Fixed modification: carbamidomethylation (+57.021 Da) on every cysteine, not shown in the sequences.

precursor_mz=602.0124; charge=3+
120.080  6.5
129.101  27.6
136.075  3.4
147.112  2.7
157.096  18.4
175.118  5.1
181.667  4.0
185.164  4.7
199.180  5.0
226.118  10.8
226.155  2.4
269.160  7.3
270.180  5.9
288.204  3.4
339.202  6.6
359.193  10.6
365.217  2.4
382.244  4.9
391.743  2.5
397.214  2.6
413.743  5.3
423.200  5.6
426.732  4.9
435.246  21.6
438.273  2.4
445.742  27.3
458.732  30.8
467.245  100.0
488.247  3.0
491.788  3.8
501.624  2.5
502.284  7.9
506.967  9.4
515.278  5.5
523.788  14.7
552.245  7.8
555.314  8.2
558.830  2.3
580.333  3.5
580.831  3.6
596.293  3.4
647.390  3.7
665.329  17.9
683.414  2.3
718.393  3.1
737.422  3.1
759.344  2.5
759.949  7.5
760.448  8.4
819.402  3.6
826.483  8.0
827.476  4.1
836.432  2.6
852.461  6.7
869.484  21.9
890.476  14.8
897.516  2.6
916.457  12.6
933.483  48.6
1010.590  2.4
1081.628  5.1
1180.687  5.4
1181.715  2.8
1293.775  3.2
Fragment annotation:
129.101 → y1-H2O
147.112 → y1
269.160 → y5-H2O^2+
359.193 → y3
391.743 → y7^2+
506.967 → y14^3+
555.314 → y5
647.390 → y12^2+
683.414 → y6
759.949 → y14^2+
760.448 → y14^2+ M+1
897.516 → y8
1010.590 → y9
1081.628 → y10
1180.687 → y11
1293.775 → y12
Rank 1: DGLPQIVALDVKPVPDK, strong
Mods: none | Error: +0.6 ppm | Bonds covered: 11 of 16 | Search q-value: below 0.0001 | Protein: Uncharacterized protein Rv0953c (Rv0953c, P9WKN5) | Protein's organism: Mycobacterium tuberculosis

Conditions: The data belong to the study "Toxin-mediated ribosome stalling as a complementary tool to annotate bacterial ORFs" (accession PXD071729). The material is from Mycobacterium tuberculosis H37Rv. Digestion of the proteins employed trypsin. Data acquired on Orbitrap Eclipse.